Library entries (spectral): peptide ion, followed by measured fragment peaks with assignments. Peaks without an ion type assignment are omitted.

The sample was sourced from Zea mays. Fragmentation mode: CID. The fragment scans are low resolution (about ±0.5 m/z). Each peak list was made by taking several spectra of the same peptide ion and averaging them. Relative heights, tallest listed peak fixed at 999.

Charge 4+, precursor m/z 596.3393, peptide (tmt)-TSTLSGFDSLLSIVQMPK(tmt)
376.29 | 148 "y(1)+"
416.37 | 81 "y(5)++"
473.46 | 999 "y(2)+"
474.45 | 61 "y(2)+ 13C"
519.40 | 52 "b(3)+"
610.89 | 475 "b(10)-H2O++"
619.88 | 144 "b(10)++"
632.48 | 119 "b(4)+"
676.43 | 373 "b(11)++"
719.69 | 277 "b(5)+ or b(12)++"
732.56 | 101 "y(4)+"
776.44 | 188 "b(6)+ or b(13)++"
804.07 | 53 "y(12)++"
825.87 | 331 "b(14)++"
832.77 | 45 "y(13)++"
876.00 | 81 "y(14)++"
890.11 | 291 "b(15)++"
955.76 | 207 "b(16)++"
Est. probability: 0.99

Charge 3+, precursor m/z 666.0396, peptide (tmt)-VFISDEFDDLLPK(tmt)
376.35 | 25 "y(1)+"
473.37 | 491 "y(2)+"
474.41 | 24 "y(2)+ 13C"
586.45 | 37 "y(3)+"
589.49 | 25 "b(3)+"
705.91 | 323 "b(10)++"
762.45 | 999 "b(11)++"
920.56 | 14 "b(6)+"
1297.50 | 41 "b(9)+"
1298.68 | 14 "b(9)+ 13C"
1410.73 | 23 "b(10)+"
Est. probability: 0.99

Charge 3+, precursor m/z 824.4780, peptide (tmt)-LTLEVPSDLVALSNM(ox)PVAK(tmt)
376.30 | 73 "y(1)+"
447.41 | 40 "y(2)+"
448.51 | 14 "y(2)+ 13C"
599.28 | 42 "b(9)++"
625.52 | 29 "y(4)-H2O+"
643.48 | 399 "y(4)+"
644.48 | 55 "y(4)+ 13C"
649.01 | 165 "b(10)++"
684.30 | 176 "b(11)++"
740.83 | 95 "b(12)++"
784.75 | 82 "b(13)++"
785.56 | 119 "b(5)+"
786.68 | 31 "b(5)+ 13C"
887.51 | 28 "y(6)-NH3+"
904.49 | 92 "y(6)+"
905.56 | 27 "y(6)+ 13C"
915.32 | 999 "b(15)++"
974.53 | 42 "y(7)-NH3+"
975.55 | 16 "y(7)-NH3+ 13C"
991.56 | 80 "y(7)+"
992.54 | 41 "y(7)+ 13C"
1013.53 | 22 "b(17)++"
1048.79 | 74 "b(18)++"
1175.65 | 17 "y(9)+"
1296.73 | 41 "b(10)+"
1297.68 | 22 "b(10)+ 13C"
1480.79 | 46 "b(12)+"
1481.88 | 21 "b(12)+ 13C"
Est. probability: 0.99

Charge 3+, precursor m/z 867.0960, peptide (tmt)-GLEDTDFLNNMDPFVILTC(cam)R
335.24 | 70 "y(2)+"
436.38 | 297 "y(3)+"
503.48 | 178 "y(8)++"
531.19 | 78 "y(4)-H2O+"
549.38 | 598 "y(4)+"
644.31 | 157 "b(4)+"
662.52 | 712 "y(5)+"
674.71 | 311 "b(10)++"
683.48 | 60 "y(11)++"
740.48 | 779 "y(12)++ or b(11)++"
761.56 | 100 "y(6)+"
960.63 | 71 "b(15)-H2O++"
969.45 | 711 "b(15)++"
987.39 | 76 "y(8)-H2O+"
1005.63 | 652 "y(8)+"
1025.76 | 797 "b(16)++"
1073.81 | 91 "b(17)-H2O++"
1082.29 | 752 "b(17)++"
1120.51 | 999 "y(9)+ or b(8)+"
1132.98 | 393 "b(18)++"
1213.09 | 52 "b(19)++"
1234.48 | 138 "b(9)+"
1251.61 | 243 "y(10)+"
1348.81 | 72 "b(10)+"
1365.64 | 55 "y(11)+"
1576.58 | 52 "b(12)-H2O+"
1594.62 | 265 "b(12)+"
Est. probability: 0.99